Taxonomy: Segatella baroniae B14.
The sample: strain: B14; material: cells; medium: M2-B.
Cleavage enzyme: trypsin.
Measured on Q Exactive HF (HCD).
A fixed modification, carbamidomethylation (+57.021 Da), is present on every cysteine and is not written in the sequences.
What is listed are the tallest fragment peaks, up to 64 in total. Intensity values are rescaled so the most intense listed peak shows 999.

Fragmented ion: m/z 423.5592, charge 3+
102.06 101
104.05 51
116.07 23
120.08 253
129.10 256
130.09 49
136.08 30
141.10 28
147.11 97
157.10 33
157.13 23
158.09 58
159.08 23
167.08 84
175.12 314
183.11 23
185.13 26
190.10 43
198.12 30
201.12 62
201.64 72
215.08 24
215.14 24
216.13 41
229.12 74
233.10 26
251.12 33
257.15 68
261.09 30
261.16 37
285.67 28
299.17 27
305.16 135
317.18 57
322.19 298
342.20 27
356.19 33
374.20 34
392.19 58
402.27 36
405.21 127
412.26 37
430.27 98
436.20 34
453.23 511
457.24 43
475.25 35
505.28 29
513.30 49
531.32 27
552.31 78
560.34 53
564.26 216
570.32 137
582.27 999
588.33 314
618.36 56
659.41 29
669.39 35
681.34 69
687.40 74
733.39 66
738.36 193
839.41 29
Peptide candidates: {"KSTITGVEMFR": 0.99}
Mods: none
Elemental formula: C55H93N15O17S
Monoisotopic mass: 1267.6595 Da
Error: -2.9 ppm
Backbone bonds with an ion: 9 of 10
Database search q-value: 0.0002
Protein: Elongation factor Tu (tuf, D8DU25)
Location: 254-264
Stretches of unproven order: K1-S2
Peak annotations: 582.27 -> y4 | 453.23 -> y3 | 588.33 -> b6 | 175.12 -> y1 | 322.19 -> y2 | 129.10 -> internal-GV-28 | 120.08 -> imm(F) | 564.26 -> y4-18 | 738.36 -> y6 | 570.32 -> b6-18 | 305.16 -> y2-17 | 102.06 -> imm(E) | 430.27 -> b4 | 687.40 -> b7 | 229.12 -> internal-VE | 681.34 -> y5 | 257.15 -> b5-18^2+ | 201.12 -> internal-VE-28 | 158.09 -> y1-17 | 317.18 -> b3 | 560.34 -> a6 | 104.05 -> imm(M) | 513.30 -> b5-18 | 216.13 -> b2 | 412.26 -> b4-18 | 402.27 -> a4 | 669.39 -> b7-18 | 436.20 -> y3-17 | 157.10 -> internal-GV | 261.09 -> internal-EM | 198.12 -> b2-18 | 659.41 -> a7 | 839.41 -> y7 | 285.67 -> b6-18^2+ | 531.32 -> b5 | 299.17 -> b3-18 | 233.10 -> internal-EM-28 | 215.14 -> internal-TI | 159.08 -> internal-TG